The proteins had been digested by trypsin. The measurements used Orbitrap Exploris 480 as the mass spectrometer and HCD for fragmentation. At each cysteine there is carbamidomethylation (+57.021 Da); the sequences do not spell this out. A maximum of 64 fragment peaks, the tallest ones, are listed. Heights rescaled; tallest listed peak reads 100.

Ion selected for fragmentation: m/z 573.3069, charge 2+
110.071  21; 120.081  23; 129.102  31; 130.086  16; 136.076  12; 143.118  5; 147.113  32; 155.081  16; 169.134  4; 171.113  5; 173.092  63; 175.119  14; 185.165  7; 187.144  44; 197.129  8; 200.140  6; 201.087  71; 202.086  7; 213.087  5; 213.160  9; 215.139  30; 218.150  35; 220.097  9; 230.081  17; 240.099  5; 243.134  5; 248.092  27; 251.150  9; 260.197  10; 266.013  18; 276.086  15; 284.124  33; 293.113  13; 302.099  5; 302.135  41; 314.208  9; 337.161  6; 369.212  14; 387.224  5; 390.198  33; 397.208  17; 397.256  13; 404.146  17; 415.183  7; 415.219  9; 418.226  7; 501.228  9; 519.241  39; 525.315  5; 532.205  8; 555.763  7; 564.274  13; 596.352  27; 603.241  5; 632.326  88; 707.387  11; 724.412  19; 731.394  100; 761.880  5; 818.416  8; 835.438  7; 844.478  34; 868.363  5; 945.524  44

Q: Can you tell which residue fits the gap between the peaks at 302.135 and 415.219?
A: The spacing comes out at 113.084. That corresponds to leucine or isoleucine (L/I), residue mass 113.084.

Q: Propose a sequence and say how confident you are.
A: AETLVLEGDAK
P(correct): 99%

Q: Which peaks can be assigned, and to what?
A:
- 731.394: y7
- 632.326: y6
- 201.087: b2
- 173.092: a2
- 945.524: y9
- 187.144: TL-CO internal
- 302.135: b3
- 519.241: y5
- 218.150: y2
- 844.478: y8
- 390.198: y4
- 284.124: b3-H2O
- 147.113: y1
- 129.102: y1-H2O
- 215.139: TL internal
- 397.208: b4-H2O
- 130.086: y1-NH3
- 501.228: y5-H2O
- 415.219: b4
- 213.160: LV internal
- 314.208: TLV internal
- 197.129: TL-H2O internal
- 185.165: LV-CO internal
- 415.183: LEGD internal
- 200.140: y2-H2O
- 243.134: LE internal
- 302.099: EGD internal
- 387.224: a4

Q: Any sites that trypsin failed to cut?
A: Missed sites: 0.